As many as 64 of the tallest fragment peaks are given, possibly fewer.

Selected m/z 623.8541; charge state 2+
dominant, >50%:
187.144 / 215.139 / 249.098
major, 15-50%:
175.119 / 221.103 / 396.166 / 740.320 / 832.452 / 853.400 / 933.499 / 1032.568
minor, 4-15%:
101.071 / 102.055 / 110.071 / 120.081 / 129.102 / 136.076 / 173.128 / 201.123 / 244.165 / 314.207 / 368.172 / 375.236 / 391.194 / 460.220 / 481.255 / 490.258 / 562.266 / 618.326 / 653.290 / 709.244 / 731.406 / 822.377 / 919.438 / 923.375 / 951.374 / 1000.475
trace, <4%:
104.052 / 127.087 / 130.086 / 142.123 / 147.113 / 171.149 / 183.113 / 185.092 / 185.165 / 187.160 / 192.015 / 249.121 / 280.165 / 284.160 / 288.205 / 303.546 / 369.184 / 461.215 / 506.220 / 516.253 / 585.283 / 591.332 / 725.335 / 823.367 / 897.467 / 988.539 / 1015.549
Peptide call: TIVTTLQDSIR
ID confidence: high, 99%
Modifications: none
Formula: C53H95N15O19
Monoisotopic mass: 1245.6929 Da
Explained intensity: 53%
Protein: Thrombospondin-1 (THBS1, P07996)
Residues: 289-299
Taxon: Homo sapiens
What each peak is: 101.071 (Q immonium) | 173.128 (int VT-CO) | 175.119 (y1) | 183.113 (int VT-H2O) | 187.144 (a2) | 201.123 (int VT) | 215.139 (b2) | 288.205 (y2) | 314.207 (b3) | 375.236 (y3) | 490.258 (y4) | 618.326 (y5) | 731.406 (y6) | 832.452 (y7) | 933.499 (y8) | 1015.549 (y9-NH3) | 1032.568 (y9)

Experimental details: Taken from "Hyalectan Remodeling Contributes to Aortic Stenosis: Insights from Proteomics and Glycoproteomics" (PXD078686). Organism: Homo sapiens. The sample: material: aortic valve leaflet; extract: 4 M guanidine hydrochloride extract (core matrisome), deglycosylated. The peptides result from digestion with trypsin. Instrument used: Q Exactive HF. Fragmentation used: HCD.